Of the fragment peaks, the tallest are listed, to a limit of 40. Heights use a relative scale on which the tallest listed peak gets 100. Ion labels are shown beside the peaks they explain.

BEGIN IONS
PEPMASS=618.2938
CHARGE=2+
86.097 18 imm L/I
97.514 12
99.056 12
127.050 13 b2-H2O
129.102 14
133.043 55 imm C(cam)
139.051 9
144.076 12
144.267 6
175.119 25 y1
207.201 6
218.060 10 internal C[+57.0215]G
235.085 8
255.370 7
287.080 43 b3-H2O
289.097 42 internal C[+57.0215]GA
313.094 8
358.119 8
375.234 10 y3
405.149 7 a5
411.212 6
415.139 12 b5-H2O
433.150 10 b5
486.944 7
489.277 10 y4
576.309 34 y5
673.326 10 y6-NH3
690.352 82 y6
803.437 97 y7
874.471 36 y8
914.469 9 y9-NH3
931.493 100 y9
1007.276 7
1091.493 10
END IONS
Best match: GSC[+57.0215]GALNSNTVR (high)
Molecular formula: C47H82N18O19S; Calculated mass: 1234.5724 Da; Bond coverage: 8 of 11; Observed mass: 1234.573 Da; Order not shown by the fragments: G1-C3, T10-V11

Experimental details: The study covers Leishmania tarentolae and Trypanosoma cruzi cruzi. Data were collected on Q Exactive.